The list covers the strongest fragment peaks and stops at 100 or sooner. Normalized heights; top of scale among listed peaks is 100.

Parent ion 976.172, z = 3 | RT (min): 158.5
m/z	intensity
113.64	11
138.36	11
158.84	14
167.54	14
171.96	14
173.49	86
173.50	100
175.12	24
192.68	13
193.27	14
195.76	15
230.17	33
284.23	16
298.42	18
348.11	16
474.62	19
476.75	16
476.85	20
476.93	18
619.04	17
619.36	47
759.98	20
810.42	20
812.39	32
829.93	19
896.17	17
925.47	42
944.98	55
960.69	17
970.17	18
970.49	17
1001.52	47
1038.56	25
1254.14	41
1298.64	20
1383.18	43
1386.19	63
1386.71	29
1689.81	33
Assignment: (tmtpro)-DGVNK(tmtpro)DYEETELISTTANYR
ID confidence: 90%
Also possible: none close
Monoisotopic mass: 2925.4853 Da; Backbone bonds with an ion: 7 of 19; Protein match: Protein Red (Ik, Q9Z1M8); Organism: Mus musculus; Residues the ladder does not order: G2-D6, Y7-E9, T10-E11, S14-Y19
Annotated peaks: 175.12 -> y1, 812.39 -> y7, 925.47 -> y8, 1038.56 -> y9, 1689.81 -> y14, 1254.14 -> y19²⁺, 619.36 -> b6²⁺, 829.93 -> b9²⁺, 944.98 -> b11²⁺, 1001.52 -> b12²⁺, 970.17 -> precursor-H2O³⁺, 970.49 -> precursor-NH3³⁺

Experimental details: The sample under study is from Mus musculus. Digest: trypsin. Acquired on Orbitrap Fusion with HCD.